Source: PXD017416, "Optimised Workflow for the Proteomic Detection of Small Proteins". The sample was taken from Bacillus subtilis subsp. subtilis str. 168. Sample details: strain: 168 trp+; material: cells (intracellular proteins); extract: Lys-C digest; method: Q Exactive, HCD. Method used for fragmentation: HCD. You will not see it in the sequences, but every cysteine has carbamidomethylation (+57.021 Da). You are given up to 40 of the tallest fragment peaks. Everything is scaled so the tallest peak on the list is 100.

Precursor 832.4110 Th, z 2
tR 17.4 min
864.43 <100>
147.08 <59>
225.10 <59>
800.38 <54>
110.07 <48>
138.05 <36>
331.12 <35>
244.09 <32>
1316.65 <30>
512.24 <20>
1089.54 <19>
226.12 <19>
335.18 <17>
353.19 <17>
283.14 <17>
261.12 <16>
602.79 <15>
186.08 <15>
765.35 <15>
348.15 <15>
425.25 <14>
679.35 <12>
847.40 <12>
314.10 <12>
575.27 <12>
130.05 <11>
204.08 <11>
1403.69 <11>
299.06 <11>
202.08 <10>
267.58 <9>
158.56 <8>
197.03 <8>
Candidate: HSKPTQANPQGGISNQ
How sure: confident, 99%
Elemental formula: C68H110N24O25
Protein: Large ribosomal subunit protein uL24 (rplX, P0CI78)
Position in protein: 44-59
Species: Bacillus subtilis
Neutral mass: 1662.807 Da
Residues whose order the peaks leave open: H1-S2, P4-Q6, A7-N8, P9-Q10, G11-I13
Matched peaks:
mz,ion
147.08,y1
261.12,y2
348.15,y3
575.27,y6
800.38,y8
225.10,b2
353.19,b3
679.35,b6
864.43,b8
1089.54,b10
1316.65,b13
1403.69,b14
130.05,y1-NH3
244.09,y2-NH3
331.12,y3-NH3
335.18,b3-H2O
847.40,b8-NH3
202.08,internal SN
226.12,internal PQ
283.14,internal ANP
512.24,internal PTQAN
110.07,imm. H